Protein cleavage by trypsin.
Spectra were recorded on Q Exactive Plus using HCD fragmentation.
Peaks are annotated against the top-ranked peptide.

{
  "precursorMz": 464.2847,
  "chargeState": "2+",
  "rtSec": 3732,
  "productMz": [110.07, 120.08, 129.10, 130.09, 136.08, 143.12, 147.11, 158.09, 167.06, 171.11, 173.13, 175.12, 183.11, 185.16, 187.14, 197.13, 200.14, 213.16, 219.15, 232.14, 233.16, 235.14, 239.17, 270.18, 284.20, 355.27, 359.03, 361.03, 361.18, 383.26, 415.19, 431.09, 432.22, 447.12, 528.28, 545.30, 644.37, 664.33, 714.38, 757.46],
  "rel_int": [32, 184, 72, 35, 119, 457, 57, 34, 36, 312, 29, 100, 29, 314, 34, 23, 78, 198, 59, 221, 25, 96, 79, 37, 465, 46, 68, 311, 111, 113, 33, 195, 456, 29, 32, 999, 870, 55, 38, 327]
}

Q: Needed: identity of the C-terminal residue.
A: Arginine (R).

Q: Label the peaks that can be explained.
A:
175.12: y1
232.14: y2
361.18: y3
432.22: y4
545.30: y5
644.37: y6
757.46: y7
171.11: b2
284.20: b3
383.26: b4
158.09: y1-NH3
415.19: y4-NH3
528.28: y5-NH3
143.12: a2
355.27: a4
185.16: internal-IV-CO
213.16: internal-IV

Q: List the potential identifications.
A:
1) GIIVLAEGR (confidence 0.99)

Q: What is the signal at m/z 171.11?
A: The peak at m/z 171.11 is assigned to b2, which represents the first 2 residues (GI), charge 1+.